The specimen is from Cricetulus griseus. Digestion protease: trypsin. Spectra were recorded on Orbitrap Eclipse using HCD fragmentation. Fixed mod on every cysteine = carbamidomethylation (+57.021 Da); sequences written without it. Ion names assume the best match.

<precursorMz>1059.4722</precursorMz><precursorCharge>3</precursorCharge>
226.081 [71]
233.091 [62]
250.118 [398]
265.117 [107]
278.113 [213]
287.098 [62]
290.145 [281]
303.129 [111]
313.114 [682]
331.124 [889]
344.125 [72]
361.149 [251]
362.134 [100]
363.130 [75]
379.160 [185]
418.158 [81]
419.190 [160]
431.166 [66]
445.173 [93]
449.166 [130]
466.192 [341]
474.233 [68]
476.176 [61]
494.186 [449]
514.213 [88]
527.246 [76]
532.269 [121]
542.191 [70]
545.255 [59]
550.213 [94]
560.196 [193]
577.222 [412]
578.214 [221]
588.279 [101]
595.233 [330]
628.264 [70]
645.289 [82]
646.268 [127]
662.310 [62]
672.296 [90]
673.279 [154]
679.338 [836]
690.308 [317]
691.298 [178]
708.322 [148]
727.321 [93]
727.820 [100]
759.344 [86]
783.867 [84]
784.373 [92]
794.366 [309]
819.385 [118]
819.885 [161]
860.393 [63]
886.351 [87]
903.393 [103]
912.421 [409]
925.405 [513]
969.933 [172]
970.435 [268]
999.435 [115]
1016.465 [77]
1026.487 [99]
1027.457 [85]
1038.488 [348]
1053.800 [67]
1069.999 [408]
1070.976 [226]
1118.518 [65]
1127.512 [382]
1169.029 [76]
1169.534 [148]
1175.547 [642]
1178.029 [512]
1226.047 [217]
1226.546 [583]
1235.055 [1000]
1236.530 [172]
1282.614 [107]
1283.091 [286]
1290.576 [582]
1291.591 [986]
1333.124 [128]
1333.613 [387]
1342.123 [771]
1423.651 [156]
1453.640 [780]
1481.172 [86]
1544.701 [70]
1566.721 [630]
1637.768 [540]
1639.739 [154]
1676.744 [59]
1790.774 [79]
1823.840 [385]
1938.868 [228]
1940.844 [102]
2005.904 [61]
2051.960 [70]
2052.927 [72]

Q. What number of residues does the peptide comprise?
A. Residue count: 26.

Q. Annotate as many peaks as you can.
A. 290.145 [y2 +DR]; 419.190 [y3 +E]; 532.269 [y4 +L]; 679.338 [y5 +F]; 794.366 [y6 +D]; 925.405 [y7 +M]; 1038.488 [y8 +L]; 1175.547 [y9 +H]; 588.279 [y9(2+)]; 1290.576 [y10 +D]; 1453.640 [y11 +Y]; 727.321 [y11(2+)]; 1566.721 [y12 +L]; 783.867 [y12(2+)]; 1637.768 [y13 +A]; 819.385 [y13(2+)]; 1823.840 [y14 +W]; 912.421 [y14(2+)]; 1938.868 [y15 +D]; 969.933 [y15(2+)]; 2051.960 [y16 +L]; 1026.487 [y16(2+)]; 1069.999 [y17(2+) +S]; 1127.512 [y18(2+) +D]; 1178.029 [y19(2+) +T]; 1235.055 [y20(2+) +N]; 1291.591 [y21(2+) +L]; 1342.123 [y22(2+) +T]; 1423.651 [y23(2+) +Y]; 331.124 [b3 +DTN]; 494.186 [b4 +Y]; 595.233 [b5 +T]; 708.322 [b6 +L]; 662.310 [y5-17]; 1169.029 [y19-18(2+)]; 1169.534 [y19-17(2+)]; 1226.047 [y20-18(2+)]; 1226.546 [y20-17(2+)]; 1283.091 [y21-17(2+)]; 1333.124 [y22-18(2+)]; 1333.613 [y22-17(2+)]; 313.114 [b3-18]; 476.176 [b4-18]; 577.222 [b5-18]; 578.214 [b5-17]; 690.308 [b6-18]; 691.298 [b6-17]; 303.129 [a3]; 466.192 [a4]; 1053.800 [precursor-17(3+)]; 250.118 [internal-NY-28]; 265.117 [internal-YT]; 278.113 [internal-NY]; 361.149 [internal-TNY-18]; 379.160 [internal-TNY]; 418.158 [internal-NTDS]; 727.820 [y11(2+)+i]; 784.373 [y12(2+)+i]; 819.885 [y13(2+)+i]; 970.435 [y15(2+)+i]

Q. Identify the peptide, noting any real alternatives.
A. DTNYTLNTDSLDWALYDHLMDFLEDR (99%)